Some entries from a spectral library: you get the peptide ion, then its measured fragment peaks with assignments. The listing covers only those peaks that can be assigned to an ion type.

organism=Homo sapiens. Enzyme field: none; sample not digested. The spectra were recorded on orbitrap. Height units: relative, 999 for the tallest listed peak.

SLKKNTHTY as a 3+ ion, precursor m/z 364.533
84.081/380 "imm K-NH3"
86.097/276 "imm L/I"
87.056/76 "imm N"
110.071/116 "imm H"
136.076/724 "imm Y"
173.128/999 "a2"
182.081/313 "y1"
201.124/87 "b2"
239.114/81 "int(TH)"
242.185/42 "int(LK)"
257.196/40 "int(KK)"
283.129/186 "y2"
402.176/60 "y3-H2O"
481.249/84 "int(KNTH)"
502.777/54 "y8++"
617.265/49 "y5-H2O"
635.278/57 "y5"
745.365/83 "y6-H2O"
763.373/134 "y6"
781.469/153 "a7"
809.463/169 "b7"
873.460/249 "y7-H2O"
891.461/223 "y7"
910.508/114 "b8"
986.537/79 "y8-H2O"
1091.585/363 "p"
Assignment confidence: 0.99